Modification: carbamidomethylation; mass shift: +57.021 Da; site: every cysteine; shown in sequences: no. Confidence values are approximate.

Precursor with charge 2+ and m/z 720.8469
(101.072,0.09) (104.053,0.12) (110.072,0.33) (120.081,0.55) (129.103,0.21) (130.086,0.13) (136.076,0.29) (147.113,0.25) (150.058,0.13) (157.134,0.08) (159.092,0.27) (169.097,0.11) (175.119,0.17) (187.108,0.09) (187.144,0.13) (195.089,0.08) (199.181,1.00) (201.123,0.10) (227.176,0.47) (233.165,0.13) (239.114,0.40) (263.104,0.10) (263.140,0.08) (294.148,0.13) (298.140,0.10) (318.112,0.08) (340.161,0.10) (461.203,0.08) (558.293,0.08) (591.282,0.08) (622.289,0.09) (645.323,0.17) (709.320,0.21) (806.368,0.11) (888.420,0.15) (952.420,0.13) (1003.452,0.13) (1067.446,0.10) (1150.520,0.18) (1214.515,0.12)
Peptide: ILFDGWSAQEM[Oxidation]K, probability 99%
Modifications: oxidation on M11
Matched intensity: 63%
Backbone bonds with an ion: 7 of 11
Protein match: GH18 domain-containing protein (chil-10, Q18607)
Location: 134-145
Protein's organism: Caenorhabditis elegans
Peak assignments:
147.113: y1
294.148: y2
622.289: y5
709.320: y6
952.420: y8
1067.446: y9
1214.515: y10
227.176: b2
129.103: y1-18
130.086: y1-17
645.323: y6-64
888.420: y8-64
1003.452: y9-64
1150.520: y10-64
199.181: a2
263.104: internal FD
101.072: Q immonium
104.053: M immonium
120.081: F immonium
159.092: W immonium

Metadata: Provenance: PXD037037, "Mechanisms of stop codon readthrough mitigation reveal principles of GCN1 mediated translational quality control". The study covers Caenorhabditis elegans and Homo sapiens. Protein cleavage by trypsin. Instrument: Q Exactive HF; fragmentation: HCD.